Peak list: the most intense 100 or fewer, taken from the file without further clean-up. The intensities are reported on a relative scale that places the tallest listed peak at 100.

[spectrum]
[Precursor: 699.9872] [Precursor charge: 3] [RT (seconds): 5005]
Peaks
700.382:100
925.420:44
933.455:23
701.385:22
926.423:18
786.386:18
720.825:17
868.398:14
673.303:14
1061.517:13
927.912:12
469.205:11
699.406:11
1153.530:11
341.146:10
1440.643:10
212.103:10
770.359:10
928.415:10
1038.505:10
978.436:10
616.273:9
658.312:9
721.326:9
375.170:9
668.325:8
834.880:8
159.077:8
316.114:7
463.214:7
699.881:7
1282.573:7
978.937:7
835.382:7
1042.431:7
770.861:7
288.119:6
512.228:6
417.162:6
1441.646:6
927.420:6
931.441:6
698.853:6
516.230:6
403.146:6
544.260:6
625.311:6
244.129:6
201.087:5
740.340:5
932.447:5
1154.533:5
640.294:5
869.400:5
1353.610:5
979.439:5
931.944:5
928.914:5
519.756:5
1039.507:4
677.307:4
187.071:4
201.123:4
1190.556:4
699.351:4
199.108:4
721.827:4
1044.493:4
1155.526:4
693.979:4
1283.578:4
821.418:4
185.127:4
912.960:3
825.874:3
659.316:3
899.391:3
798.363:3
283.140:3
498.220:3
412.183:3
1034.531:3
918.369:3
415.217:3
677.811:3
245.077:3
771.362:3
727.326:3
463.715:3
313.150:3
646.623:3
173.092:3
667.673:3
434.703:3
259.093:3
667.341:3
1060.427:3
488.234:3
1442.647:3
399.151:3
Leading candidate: AATGEEVSAEDLGGADLHC[+125.0477]K
Match probability: 0.99
Monoisotopic mass: 2096.9321 Da; Explained intensity: 53%; Bonds covered: 15 of 19; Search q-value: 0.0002; Organism: Drosophila melanogaster; Residues whose order the peaks leave open: G4-E5, G14-A15, C19-K20
Explained peaks:
ion	m/z
y2	375.17
y3	512.23
y4	625.31
y5	740.34
y7	868.40
y7++	434.70
y8	925.42
y8++	463.21
y9	1038.51
y9++	519.76
y10	1153.53
y11	1282.57
y12	1353.61
y12++	677.31
y13	1440.64
y13++	720.83
y14++	770.36
y15++	834.88
y17++	927.91
y18++	978.44
b3	244.13
y15-H2O++	825.87
b4-H2O	283.14
b5-H2O	412.18
b7-H2O	640.29
b8-H2O	727.33
b9-H2O	798.36
b11-H2O	1042.43
precursor-H2O+++	693.98
int(TG)	159.08
int(AT)	173.09
int(GE)	187.07
int(AE)	201.09
int(ED)	245.08
int(EE)	259.09
int(TGE)	288.12
int(GEE)	316.11
int(SAED)	403.15
int(TGEE)	417.16
y8++ isotope	463.72
y12++ isotope	677.81
y13++ isotope	721.33
y13++ 2nd isotope	721.83
y14++ isotope	770.86
y14++ 2nd isotope	771.36
y15++ isotope	835.38
y7 isotope	869.40
y8 isotope	926.42
y8 2nd isotope	927.42
y17++ isotope	928.42
y17++ 2nd isotope	928.91
y18++ isotope	978.94
y18++ 2nd isotope	979.44
y9 isotope	1039.51
y10 isotope	1154.53
y10 2nd isotope	1155.53
y11 isotope	1283.58
y13 isotope	1441.65
y13 2nd isotope	1442.65

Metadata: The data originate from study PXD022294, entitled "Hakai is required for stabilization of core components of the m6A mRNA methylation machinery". The material is from Drosophila melanogaster. Sample conditions: strain: S2R+; material: cells; silac mix: Hakai knockdown (heavy) vs lacZ control knockdown (light), forward. Enzyme used for proteolysis: trypsin. Fragment spectra were generated by HCD and measured on Q Exactive Plus.